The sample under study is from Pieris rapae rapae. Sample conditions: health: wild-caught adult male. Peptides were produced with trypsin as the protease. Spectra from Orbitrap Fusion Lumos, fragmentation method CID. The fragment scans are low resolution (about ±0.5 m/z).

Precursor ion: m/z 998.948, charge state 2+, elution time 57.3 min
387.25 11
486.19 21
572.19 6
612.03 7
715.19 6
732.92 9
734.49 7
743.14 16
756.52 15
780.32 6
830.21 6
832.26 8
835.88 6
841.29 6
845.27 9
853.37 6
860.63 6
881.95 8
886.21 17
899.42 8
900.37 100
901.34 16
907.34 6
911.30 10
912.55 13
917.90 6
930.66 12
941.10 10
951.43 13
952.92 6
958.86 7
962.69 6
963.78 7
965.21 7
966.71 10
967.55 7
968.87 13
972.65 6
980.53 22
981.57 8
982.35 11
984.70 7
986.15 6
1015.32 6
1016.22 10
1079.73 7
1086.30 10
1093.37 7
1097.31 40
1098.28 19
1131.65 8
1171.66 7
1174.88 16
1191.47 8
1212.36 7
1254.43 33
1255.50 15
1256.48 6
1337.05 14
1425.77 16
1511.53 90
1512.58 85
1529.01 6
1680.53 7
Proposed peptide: PEC(+57.02)VPC(+57.02)PAADPC(+57.02)APSAGIK
Certainty: 0.99
PTMs: carbamidomethylation on C3, carbamidomethylation on C6 and carbamidomethylation on C12; Chemical formula: C83H133N23O28S3; Bond coverage: 9 of 18; Precursor neutral mass: 1995.881 Da; Residues the ladder does not order: P1-E2, P5-C6, P7-A8, P11-A13, P14-A16, G17-K19
Ion assignments: 387.25 is b3, 486.19 is b4, 572.19 is y6, 715.19 is a6, 743.14 is b6, 756.52 is y15^2, 886.21 is y17^2, 900.37 is y9, 901.34 is y9 iso1, 911.30 is b8, 982.35 is b9, 1015.32 is y10, 1086.30 is y11, 1097.31 is b10, 1098.28 is b10 iso1, 1254.43 is y13, 1255.50 is y13 iso1, 1511.53 is y15, 1512.58 is y15 iso1, 1680.53 is b16